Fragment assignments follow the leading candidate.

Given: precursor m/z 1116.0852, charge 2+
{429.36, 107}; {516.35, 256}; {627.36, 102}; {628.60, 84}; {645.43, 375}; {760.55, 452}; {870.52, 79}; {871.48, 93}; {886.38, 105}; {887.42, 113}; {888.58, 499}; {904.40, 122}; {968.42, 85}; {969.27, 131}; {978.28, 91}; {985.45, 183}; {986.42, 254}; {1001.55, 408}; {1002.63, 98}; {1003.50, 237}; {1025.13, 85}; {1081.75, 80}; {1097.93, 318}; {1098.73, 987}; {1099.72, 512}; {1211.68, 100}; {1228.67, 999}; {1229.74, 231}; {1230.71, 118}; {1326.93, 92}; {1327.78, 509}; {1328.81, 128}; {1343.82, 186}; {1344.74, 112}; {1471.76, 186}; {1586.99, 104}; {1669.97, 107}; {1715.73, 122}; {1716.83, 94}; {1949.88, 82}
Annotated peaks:
429.36,y3 +FTR[Label:13C(6)]
516.35,y4 +S
645.43,y5 +E
760.55,y6 +D
888.58,y7 +Q
1001.55,y8 +L
1228.67,y10 +LN
1327.78,y11 +V
1669.97,y14 +DNL
978.28,y17^2 +LTA
904.40,b8
1003.50,b9 +V
1343.82,b12 +LNL
1471.76,b13 +Q
1586.99,b14 +D
627.36,y5-18
870.52,y7-18
1211.68,y10-17
969.27,y17-18^2
886.38,b8-18
887.42,b8-17
1098.73,b10-18
1002.63,y8 iso1
1099.72,b10-18 iso1
1229.74,y10 iso1
1328.81,y11 iso1
1344.74,b12 iso1
Proposed sequence: IYLTADNLVLNLQDESFTR[Label:13C(6)]
Posterior probability: 99%
Chemical formula: C93[13C]6H157N25O33
Matched intensity: 81%
Backbone bonds with an ion: 10 of 18
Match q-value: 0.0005
Neutral mass: 2230.156 Da
Stretches of unproven order: I1-Y2, L3-A5, D6-L8, L10-N11, F17-R19

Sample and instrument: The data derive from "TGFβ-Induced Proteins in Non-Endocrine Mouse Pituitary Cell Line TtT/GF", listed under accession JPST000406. Taxonomy: Mus musculus. The study asks which proteins are induced by TGFβ in the mouse pituitary cell line TtT/GF, which has folliculostellate and pericyte-like properties. SILAC was used: vehicle-treated cells in light medium were mixed with heavy-labelled cells treated with TGFβ or with the TGFβ receptor I inhibitor SB431542, in three experiments, with fractionated samples measured twice. TtT/GF cells SILAC-labelled (light Arg/Lys vs 13C6 Arg/Lys); vehicle (light) mixed with TGFβ or SB431542 (heavy) samples; proteins fractionated into about 24 fractions; LC-MS/MS on LTQ Orbitrap. Sample details: strain: TtT/GF; material: cultured cells; silac mix: vehicle (light) and TGFβ (heavy); fraction: fraction 2. Digestion: trypsin. The mass spectrometer used for acquisition was LTQ Orbitrap. The fragment scans are low resolution (about ±0.5 m/z).